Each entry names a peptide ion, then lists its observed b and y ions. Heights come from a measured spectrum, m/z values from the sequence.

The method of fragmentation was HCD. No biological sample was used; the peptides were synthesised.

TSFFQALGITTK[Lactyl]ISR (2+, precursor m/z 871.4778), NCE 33
175.1190 : 52 (y1); 189.0870 : 32 (b2);
262.1510 : 67 (y2); 336.1554 : 100 (b3);
375.2350 : 40 (y3); 483.2238 : 36 (b4);
575.3511 : 42 (y4); 611.2824 : 18 (b5);
676.3988 : 70 (y5); 682.3195 : 44 (b6);
777.4379 : 319 (y13^2+); 777.4465 : 319 (y6);
795.4036 : 13 (b7); 852.4250 : 12 (b8);
890.5306 : 147 (y7); 947.5520 : 999 (y8);
1060.6361 : 565 (y9); 1131.6732 : 541 (y10);
1259.7318 : 287 (y11); 1406.8002 : 121 (y12);
1553.8687 : 13 (y13)

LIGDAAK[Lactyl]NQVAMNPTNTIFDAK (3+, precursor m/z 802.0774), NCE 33
147.1128 : 355 (y1); 218.1499 : 999 (y2);
227.1754 : 739 (b2); 284.1969 : 134 (b3);
333.1768 : 410 (y3); 399.2238 : 192 (b4);
480.2453 : 722 (y4); 775.3876 : 72 (y14^2+);
855.4570 : 84 (b8); 983.5156 : 174 (b9);
1089.5284 : 222 (y20^2+); 1129.5597 : 81 (b21^2+)

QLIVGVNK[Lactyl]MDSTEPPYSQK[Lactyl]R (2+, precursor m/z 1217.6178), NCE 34
175.1190 : 99 (y1); 242.1499 : 229 (b2);
355.2340 : 206 (b3); 375.2350 : 37 (y2);
454.3024 : 16 (b4); 503.2936 : 29 (y3);
511.3239 : 26 (b5); 590.3256 : 85 (y4);
753.3890 : 33 (y5); 850.4418 : 91 (y6);
947.4945 : 999 (y7); 1076.5371 : 61 (y8);
1177.5848 : 37 (y9); 1264.6168 : 195 (y10);
1379.6438 : 128 (y11); 1510.6842 : 130 (y12);
1710.8003 : 42 (y13); 1824.8433 : 94 (y14);
1923.9116 : 24 (y15); 1980.9331 : 60 (y16)

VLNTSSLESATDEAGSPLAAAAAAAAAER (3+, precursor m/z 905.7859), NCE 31
175.1190 : 360 (y1); 188.1030 : 47 (y3^2+);
213.1598 : 238 (b2); 294.6586 : 6 (y6^2+);
304.1616 : 148 (y2); 327.2027 : 127 (b3);
365.6957 : 3 (y8^2+); 375.1987 : 190 (y3);
401.2143 : 19 (y9^2+); 428.2504 : 257 (b4);
446.2358 : 365 (y4); 472.2514 : 244 (y11^2+);
515.2824 : 48 (b5); 517.2729 : 506 (y5);
577.3198 : 315 (y13^2+); 588.3100 : 587 (y6);
602.3144 : 79 (b6); 620.8359 : 13 (y14^2+);
659.3471 : 756 (y7); 715.3985 : 107 (b7);
730.3842 : 887 (y8); 801.4213 : 814 (y9);
844.4411 : 159 (b8); 857.4238 : 18 (y19^2+);
872.4584 : 999 (y10); 931.4731 : 103 (b9);
936.4583 : 2 (y21^2+); 943.4955 : 784 (y11);
1002.5102 : 71 (b10); 1056.5796 : 153 (y12);
1103.5579 : 46 (b11); 1144.5537 : 8 (y25^2+);
1153.6324 : 923 (y13); 1218.5848 : 54 (b12);
1240.6644 : 69 (y14); 1252.0990 : 21 (y27^2+);
1297.6859 : 190 (y15); 1347.6274 : 28 (b13);
1368.7230 : 33 (y16); 1418.6646 : 13 (b14);
1497.7656 : 9 (y17); 1562.7180 : 50 (b16);
1612.7925 : 24 (y18); 1713.8402 : 2 (y19)

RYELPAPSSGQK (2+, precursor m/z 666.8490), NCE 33
147.1128 : 297 (y1); 275.1714 : 49 (y2);
320.1717 : 18 (b2); 332.1928 : 176 (y3);
365.6978 : 12 (b6^2+); 414.2242 : 15 (b7^2+);
419.2249 : 184 (y4); 449.2143 : 221 (b3);
457.7402 : 16 (b8^2+); 506.2569 : 57 (y5);
529.7669 : 13 (b10^2+); 562.2984 : 375 (b4);
603.3097 : 523 (y6); 659.3511 : 71 (b5);
674.3468 : 77 (y7); 730.3882 : 999 (b6);
771.3995 : 233 (y8); 827.4410 : 20 (b7);
884.4836 : 73 (y9); 914.4730 : 177 (b8);
1001.5051 : 162 (b9); 1013.5262 : 28 (y10);
1058.5265 : 294 (b10); 1176.5895 : 39 (y11);
1186.5851 : 300 (b11)

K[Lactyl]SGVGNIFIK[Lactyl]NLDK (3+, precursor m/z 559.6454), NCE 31
147.1128 : 212 (y1); 222.6263 : 3 (b4^2+);
251.1370 : 42 (b5^2+); 262.1397 : 296 (y2);
288.1554 : 146 (b2); 308.1585 : 34 (b6^2+);
345.1768 : 126 (b3); 364.7005 : 5 (b7^2+);
375.2238 : 138 (y3); 401.7371 : 99 (y6^2+);
438.2347 : 9 (b8^2+); 444.2453 : 233 (b4);
475.2713 : 79 (y7^2+); 489.2667 : 380 (y4);
501.2667 : 175 (b5); 531.8134 : 8 (y8^2+);
615.3097 : 533 (b6); 666.8797 : 9 (y11^2+);
689.3828 : 999 (y5); 708.3983 : 24 (b12^2+);
728.3937 : 376 (b7); 802.4669 : 810 (y6);
875.4622 : 94 (b8); 949.5353 : 557 (y7);
988.5462 : 24 (b9); 1062.6194 : 6 (y8)